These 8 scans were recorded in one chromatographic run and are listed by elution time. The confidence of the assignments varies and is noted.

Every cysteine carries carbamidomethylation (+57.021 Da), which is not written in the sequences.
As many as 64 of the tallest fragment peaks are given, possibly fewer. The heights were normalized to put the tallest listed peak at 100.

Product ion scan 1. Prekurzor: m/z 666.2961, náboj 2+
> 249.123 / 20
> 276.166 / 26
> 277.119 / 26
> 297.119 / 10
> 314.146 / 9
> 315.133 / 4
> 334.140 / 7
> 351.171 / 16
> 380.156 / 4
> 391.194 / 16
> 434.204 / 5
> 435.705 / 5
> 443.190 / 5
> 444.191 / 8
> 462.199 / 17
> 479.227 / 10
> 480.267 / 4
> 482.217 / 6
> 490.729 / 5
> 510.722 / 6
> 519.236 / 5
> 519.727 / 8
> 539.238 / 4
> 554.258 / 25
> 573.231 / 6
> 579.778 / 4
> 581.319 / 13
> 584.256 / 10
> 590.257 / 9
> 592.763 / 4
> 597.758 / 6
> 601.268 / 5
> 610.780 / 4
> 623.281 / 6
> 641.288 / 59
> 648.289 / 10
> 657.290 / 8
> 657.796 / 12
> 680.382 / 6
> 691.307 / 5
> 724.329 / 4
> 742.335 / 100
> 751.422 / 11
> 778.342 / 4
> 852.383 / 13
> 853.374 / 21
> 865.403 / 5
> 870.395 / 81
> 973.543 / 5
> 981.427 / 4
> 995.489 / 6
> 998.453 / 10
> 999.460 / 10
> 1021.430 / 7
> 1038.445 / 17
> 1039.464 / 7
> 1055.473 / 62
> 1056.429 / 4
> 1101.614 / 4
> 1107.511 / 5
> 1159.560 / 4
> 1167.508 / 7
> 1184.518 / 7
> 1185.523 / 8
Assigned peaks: no assignments
Likeliest peptide: no reliable match
A peptide near this m/z would explain some peaks: TAYDEAVTPAHR (2+, m/z 665.82): 480.267 = y4; 581.319 = y5; 680.382 = y6; 751.422 = y7; 995.489 = y9

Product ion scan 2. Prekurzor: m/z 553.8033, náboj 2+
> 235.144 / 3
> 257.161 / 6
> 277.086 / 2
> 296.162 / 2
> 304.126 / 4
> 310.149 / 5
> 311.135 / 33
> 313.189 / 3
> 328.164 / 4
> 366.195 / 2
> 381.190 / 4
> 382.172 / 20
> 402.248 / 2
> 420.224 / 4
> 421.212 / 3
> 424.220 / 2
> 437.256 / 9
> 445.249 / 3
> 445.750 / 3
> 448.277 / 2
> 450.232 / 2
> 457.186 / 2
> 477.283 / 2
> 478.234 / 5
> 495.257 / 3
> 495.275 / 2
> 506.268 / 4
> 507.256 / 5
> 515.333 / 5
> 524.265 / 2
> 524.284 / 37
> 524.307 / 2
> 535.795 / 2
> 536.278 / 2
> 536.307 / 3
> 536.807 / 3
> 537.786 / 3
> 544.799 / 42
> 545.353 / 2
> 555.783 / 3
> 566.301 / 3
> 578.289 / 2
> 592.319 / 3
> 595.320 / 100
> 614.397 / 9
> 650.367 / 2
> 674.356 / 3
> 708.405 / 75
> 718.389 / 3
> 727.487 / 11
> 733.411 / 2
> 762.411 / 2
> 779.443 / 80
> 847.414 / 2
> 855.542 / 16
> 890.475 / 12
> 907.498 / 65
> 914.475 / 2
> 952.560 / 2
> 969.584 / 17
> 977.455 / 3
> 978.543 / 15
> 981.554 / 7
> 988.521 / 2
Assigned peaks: 708.405 = y5; 779.443 = y6 +A; 907.498 = y7 +Q; 978.543 = y8 +A; 328.164 = b3 +QAQ; 762.411 = y6-NH3; 890.475 = y7-NH3; 445.249 = y7-H2O++; 310.149 = b3-H2O; 311.135 = b3-NH3; 381.190 = b4-H2O; 382.172 = b4-NH3; 914.475 = b8-H2O; 544.799 = precursor-H2O++; 421.212 = internal KEY; 445.750 = y7-H2O++ M+1
Likeliest peptide: QAQAKEYIR, probability 75%

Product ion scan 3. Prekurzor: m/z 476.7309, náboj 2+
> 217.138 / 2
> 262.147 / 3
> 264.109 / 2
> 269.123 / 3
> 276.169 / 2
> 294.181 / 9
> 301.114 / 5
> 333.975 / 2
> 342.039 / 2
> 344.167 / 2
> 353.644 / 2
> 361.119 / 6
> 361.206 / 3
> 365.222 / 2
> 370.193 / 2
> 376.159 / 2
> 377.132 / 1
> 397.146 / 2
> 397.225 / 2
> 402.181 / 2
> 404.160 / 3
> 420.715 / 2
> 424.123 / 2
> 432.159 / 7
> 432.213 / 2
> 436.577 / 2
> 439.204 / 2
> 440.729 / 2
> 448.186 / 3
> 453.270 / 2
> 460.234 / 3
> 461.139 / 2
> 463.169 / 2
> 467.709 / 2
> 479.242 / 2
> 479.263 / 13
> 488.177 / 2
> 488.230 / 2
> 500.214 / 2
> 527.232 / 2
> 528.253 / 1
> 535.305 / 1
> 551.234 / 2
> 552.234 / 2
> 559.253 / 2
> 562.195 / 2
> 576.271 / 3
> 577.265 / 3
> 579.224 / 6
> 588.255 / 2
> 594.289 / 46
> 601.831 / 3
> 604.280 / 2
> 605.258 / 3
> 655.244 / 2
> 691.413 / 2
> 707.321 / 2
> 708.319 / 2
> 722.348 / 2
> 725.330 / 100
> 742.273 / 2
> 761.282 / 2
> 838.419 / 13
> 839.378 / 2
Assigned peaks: 294.181 = y2 +FK; 365.222 = y3 +A; 479.263 = y4 +N; 594.289 = y5 +D; 725.330 = y6 +M; 838.419 = y7 +L; 588.255 = b6; 276.169 = y2-H2O; 576.271 = y5-H2O; 577.265 = y5-NH3; 707.321 = y6-H2O; 301.114 = internal DNA; 361.119 = internal MDN; 432.159 = internal MDNA; 448.186 = internal DNAF
Likeliest peptide: GGLMDNAFK, probability 98%

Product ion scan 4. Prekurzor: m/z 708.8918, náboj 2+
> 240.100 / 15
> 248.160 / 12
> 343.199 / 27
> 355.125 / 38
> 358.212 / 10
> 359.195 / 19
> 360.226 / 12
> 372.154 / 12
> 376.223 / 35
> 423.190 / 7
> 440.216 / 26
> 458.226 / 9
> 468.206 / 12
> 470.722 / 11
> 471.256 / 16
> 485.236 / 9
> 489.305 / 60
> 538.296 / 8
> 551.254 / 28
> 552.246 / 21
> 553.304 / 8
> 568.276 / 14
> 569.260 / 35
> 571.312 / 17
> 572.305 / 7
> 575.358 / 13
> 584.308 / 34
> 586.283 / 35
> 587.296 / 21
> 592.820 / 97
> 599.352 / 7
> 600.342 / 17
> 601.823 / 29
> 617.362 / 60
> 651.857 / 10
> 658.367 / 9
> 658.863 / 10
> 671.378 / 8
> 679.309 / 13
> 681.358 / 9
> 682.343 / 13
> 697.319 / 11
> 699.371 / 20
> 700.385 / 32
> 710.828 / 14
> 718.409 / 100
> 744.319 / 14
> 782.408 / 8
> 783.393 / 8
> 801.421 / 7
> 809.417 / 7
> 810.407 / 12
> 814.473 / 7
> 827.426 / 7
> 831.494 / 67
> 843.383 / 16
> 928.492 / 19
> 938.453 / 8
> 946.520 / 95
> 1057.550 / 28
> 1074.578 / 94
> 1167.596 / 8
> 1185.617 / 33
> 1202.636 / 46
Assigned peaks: 617.362 = y5; 718.409 = y6 +T; 831.494 = y7 +I; 1074.578 = y9 +EN; 343.199 = b3 +QIT; 586.283 = b5 +EN; 699.371 = b6 +I; 471.256 = y4-H2O; 599.352 = y5-H2O; 814.473 = y7-NH3; 1057.550 = y9-NH3; 568.276 = b5-H2O; 569.260 = b5-NH3; 681.358 = b6-H2O; 682.343 = b6-NH3; 782.408 = b7-H2O; 783.393 = b7-NH3; 458.226 = internal ITEN
Likeliest peptide: QITENITKDINK, probability 90%

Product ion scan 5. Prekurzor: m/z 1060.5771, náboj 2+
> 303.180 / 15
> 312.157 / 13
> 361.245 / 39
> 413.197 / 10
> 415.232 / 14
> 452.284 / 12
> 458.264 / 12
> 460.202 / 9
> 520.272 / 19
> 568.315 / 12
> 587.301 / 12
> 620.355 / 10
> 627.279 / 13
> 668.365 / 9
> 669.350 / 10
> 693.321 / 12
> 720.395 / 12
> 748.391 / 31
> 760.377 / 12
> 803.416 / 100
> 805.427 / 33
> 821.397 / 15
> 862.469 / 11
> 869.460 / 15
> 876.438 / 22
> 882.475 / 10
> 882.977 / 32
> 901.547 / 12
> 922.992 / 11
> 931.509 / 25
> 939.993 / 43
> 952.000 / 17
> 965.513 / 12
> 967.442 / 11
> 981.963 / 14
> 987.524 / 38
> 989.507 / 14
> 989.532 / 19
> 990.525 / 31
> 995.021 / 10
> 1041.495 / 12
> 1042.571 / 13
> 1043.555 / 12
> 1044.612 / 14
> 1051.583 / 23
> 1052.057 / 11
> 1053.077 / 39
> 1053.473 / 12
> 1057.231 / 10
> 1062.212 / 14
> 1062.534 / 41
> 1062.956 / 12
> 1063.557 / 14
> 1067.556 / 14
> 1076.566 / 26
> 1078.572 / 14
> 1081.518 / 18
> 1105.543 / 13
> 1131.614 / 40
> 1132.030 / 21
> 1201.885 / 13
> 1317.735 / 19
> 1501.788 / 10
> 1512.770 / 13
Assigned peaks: no assignments
Likeliest peptide: unknown

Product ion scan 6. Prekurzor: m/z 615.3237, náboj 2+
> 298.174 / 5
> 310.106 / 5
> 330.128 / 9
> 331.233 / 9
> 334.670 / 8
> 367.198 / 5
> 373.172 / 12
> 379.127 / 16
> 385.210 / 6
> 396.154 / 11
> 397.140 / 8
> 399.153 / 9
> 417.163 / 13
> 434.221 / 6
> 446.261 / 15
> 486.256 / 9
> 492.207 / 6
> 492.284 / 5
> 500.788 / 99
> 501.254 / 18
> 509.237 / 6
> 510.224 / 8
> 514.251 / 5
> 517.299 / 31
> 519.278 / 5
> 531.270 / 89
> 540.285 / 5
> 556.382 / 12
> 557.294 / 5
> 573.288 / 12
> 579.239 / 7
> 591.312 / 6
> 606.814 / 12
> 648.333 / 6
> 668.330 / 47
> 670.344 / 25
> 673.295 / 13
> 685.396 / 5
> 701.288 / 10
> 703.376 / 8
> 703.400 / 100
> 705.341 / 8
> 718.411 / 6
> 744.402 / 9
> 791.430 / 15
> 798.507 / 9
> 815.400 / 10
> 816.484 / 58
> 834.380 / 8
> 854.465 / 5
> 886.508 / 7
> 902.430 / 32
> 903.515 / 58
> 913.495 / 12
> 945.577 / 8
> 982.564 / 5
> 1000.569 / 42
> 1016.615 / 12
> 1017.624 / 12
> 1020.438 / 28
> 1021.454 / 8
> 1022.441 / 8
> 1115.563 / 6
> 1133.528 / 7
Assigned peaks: 331.233 = y3 +IAK; 446.261 = y4 +D; 517.299 = y5 +A; 703.400 = y7 +SV; 816.484 = y8 +L; 903.515 = y9 +S; 1000.569 = y10 +P; 500.788 = y10++; 982.564 = y10-H2O; 310.106 = b3-NH3; 396.154 = b4-H2O; 397.140 = b4-NH3; 509.237 = b5-H2O; 510.224 = b5-NH3; 606.814 = precursor-NH3++; 298.174 = internal PSL; 373.172 = internal SVAD; 385.210 = internal PSLS
Likeliest peptide: DNPSLSVADIAK, probability 99%

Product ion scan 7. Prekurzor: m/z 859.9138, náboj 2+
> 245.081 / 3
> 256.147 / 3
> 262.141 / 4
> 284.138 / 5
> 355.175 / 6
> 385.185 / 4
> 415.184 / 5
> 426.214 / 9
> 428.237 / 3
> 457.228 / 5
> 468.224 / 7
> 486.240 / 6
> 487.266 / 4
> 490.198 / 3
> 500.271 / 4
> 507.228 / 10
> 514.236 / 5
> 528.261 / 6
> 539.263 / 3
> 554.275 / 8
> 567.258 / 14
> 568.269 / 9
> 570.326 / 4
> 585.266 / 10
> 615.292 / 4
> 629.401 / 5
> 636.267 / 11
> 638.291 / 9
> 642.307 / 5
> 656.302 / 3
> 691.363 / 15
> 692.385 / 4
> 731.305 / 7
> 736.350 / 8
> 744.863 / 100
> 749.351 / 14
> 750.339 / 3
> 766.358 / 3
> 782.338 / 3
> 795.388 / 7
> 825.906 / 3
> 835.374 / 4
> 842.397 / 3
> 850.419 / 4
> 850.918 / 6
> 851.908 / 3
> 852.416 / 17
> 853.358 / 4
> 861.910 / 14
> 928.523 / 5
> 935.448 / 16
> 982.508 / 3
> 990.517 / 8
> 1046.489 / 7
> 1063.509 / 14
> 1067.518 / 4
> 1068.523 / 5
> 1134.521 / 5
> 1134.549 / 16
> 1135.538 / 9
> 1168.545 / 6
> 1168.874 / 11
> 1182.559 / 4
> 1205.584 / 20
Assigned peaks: 262.141 = y2 +DK; 507.228 = y4 +NM; 1063.509 = y9; 1134.549 = y10 +A; 1205.584 = y11 +A; 744.863 = y13++ +PW; 795.388 = y14++ +T; 514.236 = b4; 585.266 = b5 +A; 656.302 = b6 +A; 490.198 = y4-NH3; 1046.489 = y9-NH3; 736.350 = y13-NH3++; 567.258 = b5-H2O; 638.291 = b6-H2O; 256.147 = internal PW-CO; 284.138 = internal PW; 355.175 = internal PWA; 426.214 = internal PWAA
Likeliest peptide: ETPWAAESVIQNMDK, probability 90%

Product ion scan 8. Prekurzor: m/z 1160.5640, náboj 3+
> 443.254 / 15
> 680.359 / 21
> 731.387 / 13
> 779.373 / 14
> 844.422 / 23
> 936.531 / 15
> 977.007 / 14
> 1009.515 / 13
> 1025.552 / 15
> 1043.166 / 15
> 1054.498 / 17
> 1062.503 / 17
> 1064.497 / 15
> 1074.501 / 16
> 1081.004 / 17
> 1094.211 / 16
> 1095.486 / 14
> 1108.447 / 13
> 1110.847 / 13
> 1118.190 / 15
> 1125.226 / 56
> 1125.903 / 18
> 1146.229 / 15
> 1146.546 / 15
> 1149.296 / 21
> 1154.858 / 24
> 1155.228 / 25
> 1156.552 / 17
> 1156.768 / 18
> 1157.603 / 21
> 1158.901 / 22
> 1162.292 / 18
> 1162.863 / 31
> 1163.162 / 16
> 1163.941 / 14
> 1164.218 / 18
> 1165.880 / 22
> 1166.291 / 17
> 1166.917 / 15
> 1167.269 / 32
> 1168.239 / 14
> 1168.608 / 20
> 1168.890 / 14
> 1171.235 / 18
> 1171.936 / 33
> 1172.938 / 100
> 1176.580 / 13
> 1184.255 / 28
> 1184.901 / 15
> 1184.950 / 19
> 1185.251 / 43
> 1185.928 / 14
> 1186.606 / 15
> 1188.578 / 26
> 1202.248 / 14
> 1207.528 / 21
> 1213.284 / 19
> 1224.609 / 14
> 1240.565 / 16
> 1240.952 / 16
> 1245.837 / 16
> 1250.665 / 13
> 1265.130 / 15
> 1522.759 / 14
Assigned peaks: no assignments
Likeliest peptide: none found

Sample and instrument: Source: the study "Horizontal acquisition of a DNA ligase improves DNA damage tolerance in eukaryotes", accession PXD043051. This one is from Adineta vaga. Sample conditions: material: whole animal soluble protein extract. Digested with trypsin. Acquisition instrument: timsTOF Pro.